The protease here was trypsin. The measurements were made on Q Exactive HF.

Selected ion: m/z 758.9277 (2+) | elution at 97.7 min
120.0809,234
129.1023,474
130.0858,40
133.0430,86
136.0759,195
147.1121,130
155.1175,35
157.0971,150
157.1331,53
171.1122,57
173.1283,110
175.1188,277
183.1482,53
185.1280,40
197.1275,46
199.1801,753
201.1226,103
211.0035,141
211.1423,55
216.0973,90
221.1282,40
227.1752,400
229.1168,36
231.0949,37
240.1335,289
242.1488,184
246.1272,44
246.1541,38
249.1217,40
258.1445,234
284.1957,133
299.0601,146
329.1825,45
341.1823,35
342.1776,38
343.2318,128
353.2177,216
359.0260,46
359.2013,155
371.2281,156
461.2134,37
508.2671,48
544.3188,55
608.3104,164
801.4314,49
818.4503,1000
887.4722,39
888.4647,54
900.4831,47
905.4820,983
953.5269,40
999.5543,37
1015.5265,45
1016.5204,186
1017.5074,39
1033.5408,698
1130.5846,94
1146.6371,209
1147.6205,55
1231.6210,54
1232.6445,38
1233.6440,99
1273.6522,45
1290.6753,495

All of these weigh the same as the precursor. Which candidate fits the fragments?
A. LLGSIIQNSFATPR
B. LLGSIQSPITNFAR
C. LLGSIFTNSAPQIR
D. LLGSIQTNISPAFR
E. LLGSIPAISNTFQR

Answer: B, LLGSIQSPITNFAR.

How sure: confident
Ion assignments:
mz,ion
175.1188,y_1
246.1541,y_2
608.3104,y_5
818.4503,y_7
905.4820,y_8
1033.5408,y_9
1233.6440,y_11
1290.6753,y_12
227.1752,b_2
284.1957,b_3
371.2281,b_4
801.4314,y_7-NH3
887.4722,y_8-H2O
888.4647,y_8-NH3
1015.5265,y_9-H2O
1016.5204,y_9-NH3
508.2671,y_9-H2O^2
1273.6522,y_12-NH3
353.2177,b_4-H2O
199.1801,a_2
343.2318,a_4
171.1122,int LG
173.1283,int SI-CO
183.1482,int PI-CO
201.1226,int SI
211.1423,int PI
216.0973,int QS
240.1335,int LGS-H2O
242.1488,int IQ
258.1445,int LGS
329.1825,int SIQ
120.0809,imm F
1017.5074,y_9-NH3 isotope